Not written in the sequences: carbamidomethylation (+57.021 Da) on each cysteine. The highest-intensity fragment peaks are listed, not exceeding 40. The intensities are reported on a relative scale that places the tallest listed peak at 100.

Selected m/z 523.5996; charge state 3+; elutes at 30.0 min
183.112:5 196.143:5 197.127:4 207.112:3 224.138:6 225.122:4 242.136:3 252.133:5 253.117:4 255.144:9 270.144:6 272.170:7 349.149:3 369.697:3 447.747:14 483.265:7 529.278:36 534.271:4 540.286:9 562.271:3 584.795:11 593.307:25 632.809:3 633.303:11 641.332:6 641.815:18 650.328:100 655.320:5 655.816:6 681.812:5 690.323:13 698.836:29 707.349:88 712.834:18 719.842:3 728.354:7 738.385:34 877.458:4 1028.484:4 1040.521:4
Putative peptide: [+42.0106]-LNNQYRPTGPNPR - likely
Neutral mass: 1567.777 Da
What each peak is:
- y4++, 242.14
- b2-H2O+, 252.13
- b2-NH3+, 253.12
- y2-NH3+, 255.14
- b2+, 270.14
- y2+, 272.17
- y7++, 369.70
- y8++, 447.75
- y4+, 483.27
- y9++, 529.28
- y5+, 540.29
- NQYR internal, 562.27
- y10-NH3++, 584.80
- y10++, 593.31
- y6+, 641.33
- y11-NH3++, 641.82
- y11++, 650.33
- y12-NH3++, 698.84
- y12++, 707.35
- y7+, 738.39
- y8-NH3+, 877.46
- y9-NH3+, 1040.52

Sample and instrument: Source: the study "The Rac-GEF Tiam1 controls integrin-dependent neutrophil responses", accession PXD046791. Species sampled: Mus musculus. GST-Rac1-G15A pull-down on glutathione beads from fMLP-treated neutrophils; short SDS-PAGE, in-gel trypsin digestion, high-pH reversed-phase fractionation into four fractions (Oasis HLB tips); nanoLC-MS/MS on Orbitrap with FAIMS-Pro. Experimental condition: material: neutrophils; treatment: fMLP; bait GST-Rac1-G15A; extract: GST-Rac1-G15A pull-down, high-pH reversed-phase fractions. The digesting enzyme was trypsin. Note that the data were acquired on Orbitrap Fusion Lumos with HCD fragmentation.